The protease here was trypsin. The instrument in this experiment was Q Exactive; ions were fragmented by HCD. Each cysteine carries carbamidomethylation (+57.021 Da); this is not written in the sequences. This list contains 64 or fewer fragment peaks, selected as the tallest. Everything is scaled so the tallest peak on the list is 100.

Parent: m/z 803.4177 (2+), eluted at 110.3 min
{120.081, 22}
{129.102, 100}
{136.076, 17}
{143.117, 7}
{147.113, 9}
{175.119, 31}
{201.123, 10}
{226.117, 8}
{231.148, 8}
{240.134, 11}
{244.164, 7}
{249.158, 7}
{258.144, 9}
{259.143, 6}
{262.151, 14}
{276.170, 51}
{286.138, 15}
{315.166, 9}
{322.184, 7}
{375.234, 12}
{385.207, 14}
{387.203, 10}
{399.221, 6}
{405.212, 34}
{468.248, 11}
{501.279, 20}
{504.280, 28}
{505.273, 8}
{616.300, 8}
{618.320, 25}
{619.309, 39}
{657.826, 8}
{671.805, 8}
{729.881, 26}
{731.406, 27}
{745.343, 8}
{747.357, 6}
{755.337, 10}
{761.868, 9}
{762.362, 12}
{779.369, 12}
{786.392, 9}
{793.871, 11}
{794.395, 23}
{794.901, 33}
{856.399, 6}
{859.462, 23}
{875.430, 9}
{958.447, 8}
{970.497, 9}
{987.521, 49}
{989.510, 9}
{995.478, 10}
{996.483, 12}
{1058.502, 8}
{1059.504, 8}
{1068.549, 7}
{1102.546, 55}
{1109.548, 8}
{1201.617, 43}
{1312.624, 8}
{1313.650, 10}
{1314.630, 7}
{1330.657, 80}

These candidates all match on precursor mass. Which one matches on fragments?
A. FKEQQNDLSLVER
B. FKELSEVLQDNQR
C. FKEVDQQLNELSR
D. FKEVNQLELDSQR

Choice C (FKEVDQQLNELSR). b and y ions matched to peaks: 6 for A, 7 for B, 17 for C and 11 for D.

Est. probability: 99%
Interpreted peaks:
120.081 → Imm-F
175.119 → y1
201.123 → int LS
240.134 → int KE-H2O
258.144 → int KE
259.143 → b2-NH3
262.151 → y2
276.170 → b2
375.234 → y3
387.203 → b3-H2O
405.212 → b3
504.280 → b4
616.300 → b10(2+)
618.320 → y5
619.309 → b5
729.881 → y12(2+)
731.406 → y6
794.901 → prec-NH3(2+)
859.462 → y7
875.430 → b7
970.497 → b8-H2O
987.521 → y8
1102.546 → b9
1201.617 → y10
1330.657 → y11